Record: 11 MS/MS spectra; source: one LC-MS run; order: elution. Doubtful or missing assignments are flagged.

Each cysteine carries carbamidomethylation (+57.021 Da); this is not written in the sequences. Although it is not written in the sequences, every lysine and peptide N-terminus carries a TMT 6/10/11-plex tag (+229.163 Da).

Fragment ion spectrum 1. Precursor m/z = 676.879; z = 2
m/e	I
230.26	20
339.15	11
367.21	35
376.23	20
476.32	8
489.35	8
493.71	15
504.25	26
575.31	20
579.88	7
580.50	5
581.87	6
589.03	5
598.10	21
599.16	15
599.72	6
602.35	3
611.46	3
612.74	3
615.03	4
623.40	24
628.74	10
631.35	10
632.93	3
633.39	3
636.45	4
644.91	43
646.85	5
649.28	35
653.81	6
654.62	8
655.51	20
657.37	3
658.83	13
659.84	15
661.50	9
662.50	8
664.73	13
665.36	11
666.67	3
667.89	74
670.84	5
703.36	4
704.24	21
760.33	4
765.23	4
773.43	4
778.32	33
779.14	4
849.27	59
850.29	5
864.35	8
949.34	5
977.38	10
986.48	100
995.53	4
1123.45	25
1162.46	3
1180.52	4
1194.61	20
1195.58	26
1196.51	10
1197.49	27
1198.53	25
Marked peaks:
- a1, 339.15
- b1, 367.21
- y1, 376.23
- a2, 476.32
- y2, 489.35
- y6(2+), 493.71
- b2, 504.25
- b3, 575.31
- y3-18, 631.35
- y3, 649.28
- parent-18(2+), 667.89
- b4, 704.24
- y4-18, 760.33
- y4, 778.32
- y4 iso1, 779.14
- y5, 849.27
- y5 iso1, 850.29
- b5, 864.35
- b6, 977.38
- y6, 986.48
Peptide: HHAECLK
Assignment confidence: 99%

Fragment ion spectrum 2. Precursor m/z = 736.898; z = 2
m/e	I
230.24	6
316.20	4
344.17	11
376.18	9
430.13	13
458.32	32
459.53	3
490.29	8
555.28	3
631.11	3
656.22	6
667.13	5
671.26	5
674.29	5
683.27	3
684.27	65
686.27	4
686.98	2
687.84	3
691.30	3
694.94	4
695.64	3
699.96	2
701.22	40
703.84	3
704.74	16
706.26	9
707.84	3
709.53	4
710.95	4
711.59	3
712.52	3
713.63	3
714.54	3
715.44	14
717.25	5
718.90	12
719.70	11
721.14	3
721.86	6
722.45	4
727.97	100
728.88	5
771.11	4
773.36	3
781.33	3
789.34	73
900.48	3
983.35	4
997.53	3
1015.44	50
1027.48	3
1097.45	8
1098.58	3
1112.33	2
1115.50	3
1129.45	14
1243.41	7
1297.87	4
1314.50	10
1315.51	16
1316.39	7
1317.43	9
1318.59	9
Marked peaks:
- a1, 316.20
- b1, 344.17
- y1, 376.18
- a2, 430.13
- b2, 458.32
- y2, 490.29
- b3, 555.28
- y3-18, 674.29
- b4, 684.27
- parent-18(2+), 727.97
- b5, 781.33
- y4, 789.34
- y5-18, 900.48
- b6, 983.35
- y6-18, 997.53
- y6, 1015.44
- b7, 1097.45
- b7 iso1, 1098.58
- y7, 1129.45
Peptide: NNPEPW[Oxidation]NK
Assignment confidence: 75%
Could also be: other 25%

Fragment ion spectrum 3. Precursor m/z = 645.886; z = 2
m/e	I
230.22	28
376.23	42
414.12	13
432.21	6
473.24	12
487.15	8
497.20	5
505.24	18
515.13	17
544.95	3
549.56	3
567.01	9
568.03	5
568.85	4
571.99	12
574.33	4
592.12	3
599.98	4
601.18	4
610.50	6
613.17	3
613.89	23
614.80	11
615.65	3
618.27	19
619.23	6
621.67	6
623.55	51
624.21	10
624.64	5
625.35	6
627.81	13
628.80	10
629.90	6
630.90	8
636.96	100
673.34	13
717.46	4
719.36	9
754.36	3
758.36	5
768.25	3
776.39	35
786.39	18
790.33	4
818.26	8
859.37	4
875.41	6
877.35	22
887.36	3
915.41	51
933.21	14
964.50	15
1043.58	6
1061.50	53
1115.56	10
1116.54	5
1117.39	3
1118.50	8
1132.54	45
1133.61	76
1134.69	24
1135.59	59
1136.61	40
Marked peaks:
- y1, 376.23
- b2, 414.12
- b3-18, 497.20
- y2, 505.24
- b3, 515.13
- y3, 618.27
- y3 iso1, 619.23
- parent-18(2+), 636.96
- b5, 673.34
- y4, 719.36
- y5, 776.39
- b6, 786.39
- y6-18, 859.37
- y6, 877.35
- b7, 915.41
- y7, 964.50
Peptide: PSTGTLEK
Assignment confidence: 99%

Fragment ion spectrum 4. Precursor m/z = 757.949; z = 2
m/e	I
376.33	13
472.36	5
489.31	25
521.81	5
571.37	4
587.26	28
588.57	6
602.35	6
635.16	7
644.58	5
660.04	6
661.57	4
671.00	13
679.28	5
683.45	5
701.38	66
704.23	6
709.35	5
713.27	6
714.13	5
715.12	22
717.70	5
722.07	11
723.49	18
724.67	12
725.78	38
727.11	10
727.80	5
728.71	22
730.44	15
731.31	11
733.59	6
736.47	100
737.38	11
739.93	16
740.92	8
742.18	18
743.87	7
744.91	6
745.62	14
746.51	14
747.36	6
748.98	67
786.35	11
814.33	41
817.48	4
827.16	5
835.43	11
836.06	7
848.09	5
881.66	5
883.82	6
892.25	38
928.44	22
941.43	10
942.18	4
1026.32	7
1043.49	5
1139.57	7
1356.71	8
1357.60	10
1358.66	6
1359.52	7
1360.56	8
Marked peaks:
- y1, 376.33
- y2, 489.31
- y3-17, 571.37
- b4, 587.26
- y4, 701.38
- parent-18(2+), 748.98
- a6, 786.35
- b6 or y5, 814.33
- y6, 928.44
- y7, 1043.49
- b9, 1139.57
Peptide: GGQDNIP[Oxidation]VLK
Assignment confidence: 75%
Could also be: other 25%

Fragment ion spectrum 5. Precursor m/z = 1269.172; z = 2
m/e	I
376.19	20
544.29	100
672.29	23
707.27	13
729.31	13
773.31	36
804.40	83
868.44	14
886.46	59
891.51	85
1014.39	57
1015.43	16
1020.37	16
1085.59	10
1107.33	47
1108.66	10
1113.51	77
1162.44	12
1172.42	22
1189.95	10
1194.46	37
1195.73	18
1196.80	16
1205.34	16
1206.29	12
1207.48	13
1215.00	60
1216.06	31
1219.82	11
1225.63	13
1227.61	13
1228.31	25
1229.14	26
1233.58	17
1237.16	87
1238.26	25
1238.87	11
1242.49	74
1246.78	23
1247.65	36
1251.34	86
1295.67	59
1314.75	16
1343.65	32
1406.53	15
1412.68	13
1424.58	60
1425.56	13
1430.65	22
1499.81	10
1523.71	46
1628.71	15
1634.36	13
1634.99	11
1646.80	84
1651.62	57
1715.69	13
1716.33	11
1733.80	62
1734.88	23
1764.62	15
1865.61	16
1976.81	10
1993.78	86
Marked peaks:
- y1, 376.19
- y3 or b4, 544.29
- b5, 672.29
- b6, 773.31
- y5, 804.40
- b7-18, 868.44
- b7, 886.46
- y6, 891.51
- b8, 1014.39
- b8 iso1, 1015.43
- y7, 1020.37
- a9, 1085.59
- y8, 1107.33
- b9, 1113.51
- y9, 1194.46
- b10-17, 1225.63
- b10, 1242.49
- y10, 1295.67
- b11, 1343.65
- y11-18, 1406.53
- b12-18, 1412.68
- y11, 1424.58
- y11 iso1, 1425.56
- b12, 1430.65
- b13-18, 1499.81
- y12, 1523.71
- b14-18, 1628.71
- b14, 1646.80
- y13, 1651.62
- b15-18, 1715.69
- b15, 1733.80
- b15 iso1, 1734.88
- y14, 1764.62
- b17-17 or y16-17, 1976.81
- y16, 1993.78
Peptide: VTGGQTIQVETSSESP[Oxidation]FPAK
Assignment confidence: 50%
Could also be: VTGGQTIQVETSSESPFP[Oxidation]AK 20%; other 30%
The fragments leave the site open.

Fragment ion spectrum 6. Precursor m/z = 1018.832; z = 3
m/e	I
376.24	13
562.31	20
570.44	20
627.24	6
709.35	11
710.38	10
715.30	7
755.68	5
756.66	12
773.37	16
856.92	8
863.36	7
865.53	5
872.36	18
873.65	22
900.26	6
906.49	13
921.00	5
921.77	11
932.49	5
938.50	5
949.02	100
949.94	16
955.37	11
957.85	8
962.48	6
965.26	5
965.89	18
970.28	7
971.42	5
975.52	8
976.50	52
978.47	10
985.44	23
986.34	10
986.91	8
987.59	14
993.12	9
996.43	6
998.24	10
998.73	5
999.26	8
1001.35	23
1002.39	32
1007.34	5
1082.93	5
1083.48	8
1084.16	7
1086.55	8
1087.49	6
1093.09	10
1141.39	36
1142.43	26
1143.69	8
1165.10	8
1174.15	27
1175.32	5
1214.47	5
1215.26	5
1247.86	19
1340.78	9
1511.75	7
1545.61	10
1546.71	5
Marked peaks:
- y1, 376.24
- y3, 562.31
- y4, 709.35
- b13(2+) or y13(2+), 856.92
- y5, 872.36
- b6, 900.26
- b14(2+), 921.00
- y14(2+), 957.85
- y6, 985.44
- y6 iso1, 986.34
- b17-18(2+), 1082.93
- y7, 1086.55
- y7 iso1, 1087.49
- b8, 1141.39
- b8 iso1, 1142.43
Peptide: DHEDSSLQW[Oxidation]SNPAQQTLYFGEK
Assignment confidence: 35%
Could also be: DHEDSSLQWSNP[Oxidation]AQQTLYFGEK 20%; other 45%
The fragments leave the site open.

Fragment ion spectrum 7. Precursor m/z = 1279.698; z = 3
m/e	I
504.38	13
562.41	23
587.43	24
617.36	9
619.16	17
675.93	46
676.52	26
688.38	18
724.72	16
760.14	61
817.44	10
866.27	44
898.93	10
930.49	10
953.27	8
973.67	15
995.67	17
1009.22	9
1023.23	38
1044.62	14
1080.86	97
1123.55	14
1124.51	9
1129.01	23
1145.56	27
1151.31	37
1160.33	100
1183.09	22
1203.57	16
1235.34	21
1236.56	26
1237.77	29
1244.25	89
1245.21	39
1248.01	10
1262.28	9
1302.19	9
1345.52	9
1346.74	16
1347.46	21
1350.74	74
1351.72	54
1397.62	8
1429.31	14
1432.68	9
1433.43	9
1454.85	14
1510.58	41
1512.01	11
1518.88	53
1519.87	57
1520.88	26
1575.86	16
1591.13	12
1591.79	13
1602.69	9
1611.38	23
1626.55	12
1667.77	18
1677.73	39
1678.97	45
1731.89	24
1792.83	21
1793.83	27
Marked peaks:
- y2, 504.38
- b6(2+), 562.41
- b1, 587.43
- y3, 617.36
- b7(2+), 619.16
- b8(2+), 675.93
- y4, 688.38
- b9(2+), 724.72
- b10(2+), 760.14
- y5, 817.44
- b12(2+), 866.27
- y6, 930.49
- b15(2+), 973.67
- b5, 995.67
- b16(2+), 1023.23
- y7, 1044.62
- b17(2+), 1080.86
- b6, 1123.55
- b6 iso1, 1124.51
- y8, 1145.56
- y21(2+), 1160.33
- b20(2+), 1203.57
- b7, 1236.56
- b21-18(2+), 1237.77
- y23(2+), 1244.25
- y10, 1345.52
- b23(2+), 1346.74
- b8, 1350.74
- b8 iso1, 1351.72
- b24(2+), 1397.62
- y11, 1432.68
- b26(2+), 1510.58
- b10, 1518.88
- y12, 1519.87
- y12 iso1, 1520.88
- b29(2+), 1667.77
- y14, 1677.73
- b30(2+), 1731.89
- y15, 1792.83
- y15 iso1, 1793.83
Peptide: KPTPIQLNPAPDGSAVN[Deamidated]GTSSAETNLEALQK
Assignment confidence: 95%

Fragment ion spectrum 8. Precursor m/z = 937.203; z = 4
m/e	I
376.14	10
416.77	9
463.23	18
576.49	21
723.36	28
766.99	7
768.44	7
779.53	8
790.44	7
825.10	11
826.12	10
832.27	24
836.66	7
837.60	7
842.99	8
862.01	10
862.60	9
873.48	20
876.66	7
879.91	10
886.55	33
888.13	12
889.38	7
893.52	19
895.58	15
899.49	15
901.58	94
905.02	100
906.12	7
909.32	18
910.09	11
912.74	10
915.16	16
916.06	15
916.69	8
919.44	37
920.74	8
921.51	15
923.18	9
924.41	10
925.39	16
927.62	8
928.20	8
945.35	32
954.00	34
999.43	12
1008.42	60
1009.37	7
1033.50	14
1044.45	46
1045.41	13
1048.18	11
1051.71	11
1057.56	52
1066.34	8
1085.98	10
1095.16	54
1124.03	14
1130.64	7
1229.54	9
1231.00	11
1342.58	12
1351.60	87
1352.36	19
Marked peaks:
- y1, 376.14
- b5(2+), 416.77
- y2, 463.23
- y4, 723.36
- b5, 832.27
- b20(3+), 862.60
- y5, 886.55
- y20(3+), 901.58
- b21(3+), 905.02
- b15-18(2+), 920.74
- b6, 945.35
- b22(3+), 954.00
- b16(2+) or b23(3+), 1008.42
- y6, 1033.50
- b7, 1044.45
- b7 iso1, 1045.41
- b24(3+), 1057.56
- b25(3+), 1095.16
- y18-18(2+) or b19(2+), 1229.54
- y20-18(2+), 1342.58
- y20(2+), 1351.60
Peptide: CQQEGLVPEGSADEERDHW[Trp->Kynurenin]QQFYFLSK
Assignment confidence: 75%
Could also be: other 25%

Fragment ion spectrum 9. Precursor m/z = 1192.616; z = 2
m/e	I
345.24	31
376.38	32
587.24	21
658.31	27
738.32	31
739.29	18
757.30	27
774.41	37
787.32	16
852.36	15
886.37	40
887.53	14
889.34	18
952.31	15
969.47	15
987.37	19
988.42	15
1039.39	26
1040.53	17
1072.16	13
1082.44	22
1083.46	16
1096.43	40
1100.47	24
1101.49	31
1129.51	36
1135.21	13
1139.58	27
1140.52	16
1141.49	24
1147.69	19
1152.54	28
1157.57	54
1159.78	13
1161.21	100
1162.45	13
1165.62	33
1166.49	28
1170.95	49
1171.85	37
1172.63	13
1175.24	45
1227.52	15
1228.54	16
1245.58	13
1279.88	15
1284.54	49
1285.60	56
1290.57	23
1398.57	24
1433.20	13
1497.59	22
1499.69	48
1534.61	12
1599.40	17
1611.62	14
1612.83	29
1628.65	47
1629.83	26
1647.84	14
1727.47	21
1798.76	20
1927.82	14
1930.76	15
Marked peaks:
- b1, 345.24
- y1, 376.38
- b3, 587.24
- b4, 658.31
- y4, 738.32
- b5, 757.30
- b6, 886.37
- b6 iso1, 887.53
- y6, 952.31
- b7-18, 969.47
- b7, 987.37
- b7 iso1, 988.42
- y7, 1039.39
- y7 iso1, 1040.53
- b8-18, 1082.44
- b8, 1100.47
- b9-18, 1139.58
- b9, 1157.57
- y9, 1227.52
- y10, 1284.54
Peptide: N[Deamidated]LEAVETLGSTSTICSDK
Assignment confidence: 98%

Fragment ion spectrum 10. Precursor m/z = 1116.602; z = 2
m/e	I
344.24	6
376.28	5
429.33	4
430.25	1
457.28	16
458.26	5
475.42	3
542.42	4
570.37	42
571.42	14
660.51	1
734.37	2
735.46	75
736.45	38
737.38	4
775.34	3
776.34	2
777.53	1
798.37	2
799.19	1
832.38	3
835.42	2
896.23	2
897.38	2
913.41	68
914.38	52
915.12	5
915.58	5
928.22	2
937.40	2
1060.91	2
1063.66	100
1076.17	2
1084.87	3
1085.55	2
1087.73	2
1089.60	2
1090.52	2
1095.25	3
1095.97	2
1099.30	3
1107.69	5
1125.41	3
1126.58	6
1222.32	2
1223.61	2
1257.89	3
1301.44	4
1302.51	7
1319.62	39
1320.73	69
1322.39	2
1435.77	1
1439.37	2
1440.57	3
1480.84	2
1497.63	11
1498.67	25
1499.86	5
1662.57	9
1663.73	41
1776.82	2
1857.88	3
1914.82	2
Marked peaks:
- b1, 344.24
- y1, 376.28
- a2, 429.33
- b2, 457.28
- y2, 475.42
- a3, 542.42
- b3, 570.37
- b3 iso1, 571.42
- y4, 735.46
- y4 iso1, 736.45
- b6, 913.41
- y8-18, 1089.60
- y8-17, 1090.52
- b8, 1125.41
- y10, 1319.62
- b12, 1497.63
- y13, 1662.57
Peptide: NLIPMDPN[Deamidated]GLSDPYVK
Assignment confidence: 98%

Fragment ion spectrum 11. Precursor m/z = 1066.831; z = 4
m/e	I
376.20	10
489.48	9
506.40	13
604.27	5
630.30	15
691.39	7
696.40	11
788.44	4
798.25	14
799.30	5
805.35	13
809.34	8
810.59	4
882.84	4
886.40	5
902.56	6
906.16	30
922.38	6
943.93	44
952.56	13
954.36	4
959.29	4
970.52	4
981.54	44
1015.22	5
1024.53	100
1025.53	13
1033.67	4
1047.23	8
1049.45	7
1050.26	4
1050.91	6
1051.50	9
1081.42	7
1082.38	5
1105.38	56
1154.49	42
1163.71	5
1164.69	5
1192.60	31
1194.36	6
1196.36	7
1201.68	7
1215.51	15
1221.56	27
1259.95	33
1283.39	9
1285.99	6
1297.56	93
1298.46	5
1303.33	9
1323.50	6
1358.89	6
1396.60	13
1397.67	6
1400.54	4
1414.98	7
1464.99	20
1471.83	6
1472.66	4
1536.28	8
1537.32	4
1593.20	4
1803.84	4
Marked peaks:
- y1, 376.20
- y2, 489.48
- b5(2+), 506.40
- y3, 604.27
- y4, 691.39
- y5-17, 788.44
- y5, 805.35
- b19(3+), 906.16
- b20(3+), 943.93
- y6, 952.56
- b21(3+), 981.54
- b22(3+), 1024.53
- y17(2+), 1047.23
- b6-17, 1051.50
- y7, 1081.42
- y7 iso1, 1082.38
- b24(3+), 1105.38
- b16(2+), 1215.51
- b20(2+), 1414.98
Peptide: IVKPN[Deamidated]GEKPDEFESGISQALLELEM[Oxidation]NSDLK
Assignment confidence: 95%

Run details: The sample is from Mus musculus. Hippocampus lysis, trypsin digestion, TMT 10-plex labelling, pooling, C18 cleanup, sequential TiO2/Fe-NTA phosphoenrichment (flow-through for total proteome), high-pH reversed-phase fractionation; DDA on Orbitrap Eclipse with HCD MS2 or SPS MS3. Conditions of this sample: strain: C57BL/6J background; material: hippocampus; time: postnatal day 20; extract: total proteome (phospho-enrichment flow-through), high-pH reversed-phase fraction; tmt mix: 5 control and 5 Ndr1/2 double knockout hippocampi; fraction: high-pH fraction 4. Peptides were generated by digestion with trypsin. Fragment spectra were generated by CID and measured on Orbitrap Eclipse. The fragment scans are low resolution (about ±0.5 m/z).